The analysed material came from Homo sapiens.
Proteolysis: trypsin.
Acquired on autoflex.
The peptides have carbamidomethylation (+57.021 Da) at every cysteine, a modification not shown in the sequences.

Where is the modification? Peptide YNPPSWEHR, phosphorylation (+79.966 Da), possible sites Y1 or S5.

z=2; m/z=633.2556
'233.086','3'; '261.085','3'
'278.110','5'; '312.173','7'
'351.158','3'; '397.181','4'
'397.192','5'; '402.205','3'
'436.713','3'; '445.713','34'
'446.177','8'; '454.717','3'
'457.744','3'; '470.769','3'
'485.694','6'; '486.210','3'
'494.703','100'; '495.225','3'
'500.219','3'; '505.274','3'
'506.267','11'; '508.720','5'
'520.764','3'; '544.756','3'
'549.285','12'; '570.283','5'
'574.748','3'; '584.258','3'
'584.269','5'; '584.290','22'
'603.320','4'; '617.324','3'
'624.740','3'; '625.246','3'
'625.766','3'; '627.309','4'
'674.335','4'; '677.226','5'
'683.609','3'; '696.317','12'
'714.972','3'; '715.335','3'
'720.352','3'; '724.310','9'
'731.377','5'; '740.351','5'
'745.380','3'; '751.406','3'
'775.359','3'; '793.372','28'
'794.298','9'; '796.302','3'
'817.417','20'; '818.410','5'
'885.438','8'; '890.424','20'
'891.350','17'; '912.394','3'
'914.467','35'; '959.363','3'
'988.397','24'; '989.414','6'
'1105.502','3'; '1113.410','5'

The residue carrying it is S5: YNPPS[Phospho]WEHR. Placement on S5 fits y7^2 at 494.703, y6 at 891.350 and y7 at 988.397; placement on Y1 does not.

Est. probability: 0.99
Marked peaks: 261.09 = b2-NH3, 278.11 = b2, 312.17 = y2, 397.19 = y6-H3PO4^2, 445.71 = y7-H3PO4^2, 446.18 = y6^2, 485.69 = y7-H2O^2, 494.70 = y7^2, 584.27 = precursor-H3PO4^2, 624.74 = precursor-NH3^2, 625.25 = precursor-NH3^2 13C, 627.31 = y4, 677.23 = int(PPS[Phospho]WE), 696.32 = y5-H3PO4, 793.37 = y6-H3PO4, 794.30 = y5, 890.42 = y7-H3PO4, 891.35 = y6, 988.40 = y7